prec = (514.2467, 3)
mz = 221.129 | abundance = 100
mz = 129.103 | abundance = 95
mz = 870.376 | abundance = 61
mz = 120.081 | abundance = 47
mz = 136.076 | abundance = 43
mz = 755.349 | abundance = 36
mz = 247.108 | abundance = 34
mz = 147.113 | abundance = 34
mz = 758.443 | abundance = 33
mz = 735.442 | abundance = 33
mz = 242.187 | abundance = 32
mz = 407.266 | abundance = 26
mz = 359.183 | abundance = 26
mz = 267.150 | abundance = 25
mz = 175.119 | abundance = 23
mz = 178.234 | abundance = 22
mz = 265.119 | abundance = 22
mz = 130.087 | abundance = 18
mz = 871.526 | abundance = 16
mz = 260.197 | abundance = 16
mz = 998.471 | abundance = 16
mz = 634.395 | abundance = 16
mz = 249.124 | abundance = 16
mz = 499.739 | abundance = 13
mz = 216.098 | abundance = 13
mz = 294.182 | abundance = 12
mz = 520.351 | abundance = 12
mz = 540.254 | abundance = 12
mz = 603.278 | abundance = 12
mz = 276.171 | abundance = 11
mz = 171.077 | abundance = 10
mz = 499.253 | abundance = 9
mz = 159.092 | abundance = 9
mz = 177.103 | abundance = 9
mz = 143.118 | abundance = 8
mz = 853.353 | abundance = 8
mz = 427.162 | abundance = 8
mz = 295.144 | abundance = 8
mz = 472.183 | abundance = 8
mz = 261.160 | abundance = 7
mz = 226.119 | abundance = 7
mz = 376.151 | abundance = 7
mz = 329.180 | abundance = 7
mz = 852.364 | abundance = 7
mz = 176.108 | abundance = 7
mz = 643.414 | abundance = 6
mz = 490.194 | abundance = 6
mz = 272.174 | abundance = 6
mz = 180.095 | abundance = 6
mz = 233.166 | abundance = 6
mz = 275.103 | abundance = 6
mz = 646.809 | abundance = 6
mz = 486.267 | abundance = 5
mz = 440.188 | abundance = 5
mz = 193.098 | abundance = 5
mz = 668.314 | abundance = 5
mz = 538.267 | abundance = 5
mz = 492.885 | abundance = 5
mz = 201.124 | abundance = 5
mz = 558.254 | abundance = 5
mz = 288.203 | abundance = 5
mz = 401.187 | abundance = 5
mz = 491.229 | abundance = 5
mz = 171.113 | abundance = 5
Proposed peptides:
1. TFFFKDSQYW(ox)R, 75%
2. another sequence or form, 25%
Precursor neutral mass: 1539.718 Da
Matched peaks:
| m/z | ion |
|---|---|
| 221.129 | a2 |
| 870.376 | y6 |
| 120.081 | immonium F |
| 136.076 | immonium Y |
| 755.349 | y5 |
| 359.183 | y2-H2O |
| 175.119 | y1 |
| 998.471 | y7 |
| 249.124 | b2 |
| 499.739 | y7^2 |
| 540.254 | y3 |
| 159.092 | immonium W |
| 853.353 | y6-NH3 |
| 852.364 | y6-H2O |
| 646.809 | y9^2 |
| 668.314 | y4 |
| 538.267 | internal-FFKD |
| 491.229 | y7-NH3^2 |

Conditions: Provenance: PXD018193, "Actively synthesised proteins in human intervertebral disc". Sample: Homo sapiens. Experimental condition: material: nucleus pulposus; treatment: ex vivo explant culture with heavy arginine and lysine in hypoxia (1% oxygen); time: 7 days; medium: arginine- and lysine-free alpha-MEM with 10% dialysed FBS, Arg6 and Lys4. Protease: trypsin. Run on Orbitrap Fusion Lumos, fragmented with HCD.